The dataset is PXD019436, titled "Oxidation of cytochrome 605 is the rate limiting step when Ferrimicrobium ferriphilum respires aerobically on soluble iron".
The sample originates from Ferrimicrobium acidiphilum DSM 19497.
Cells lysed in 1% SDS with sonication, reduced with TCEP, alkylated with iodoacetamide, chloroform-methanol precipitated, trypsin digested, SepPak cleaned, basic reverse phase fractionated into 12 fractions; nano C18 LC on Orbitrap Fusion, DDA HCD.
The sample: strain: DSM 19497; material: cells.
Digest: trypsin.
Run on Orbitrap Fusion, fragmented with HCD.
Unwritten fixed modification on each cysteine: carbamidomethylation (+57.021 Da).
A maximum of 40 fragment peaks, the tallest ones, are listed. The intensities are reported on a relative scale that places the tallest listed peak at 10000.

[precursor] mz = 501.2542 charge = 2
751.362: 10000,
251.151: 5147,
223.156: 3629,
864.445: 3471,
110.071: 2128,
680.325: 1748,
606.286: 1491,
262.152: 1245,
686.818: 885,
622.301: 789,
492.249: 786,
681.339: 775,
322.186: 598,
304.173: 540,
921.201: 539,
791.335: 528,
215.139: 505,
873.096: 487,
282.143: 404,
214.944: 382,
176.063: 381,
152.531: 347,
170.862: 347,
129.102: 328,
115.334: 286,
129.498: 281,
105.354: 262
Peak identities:
262.152 y2+ +SR
492.249 y4+ +TE
680.325 y6+ +ST
751.362 y7+ +A
864.445 y8+ +L
251.151 b2+ +HL
322.186 b3+ +A
223.156 a2+
110.071 H immonium
Plausible peptides:
1) HLASTTESR (confidence 0.99)
Theoretical neutral mass: 1000.4938 Da
Explained intensity: 75%
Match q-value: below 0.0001
Species: Ferrimicrobium acidiphilum
Measured neutral mass: 1000.494 Da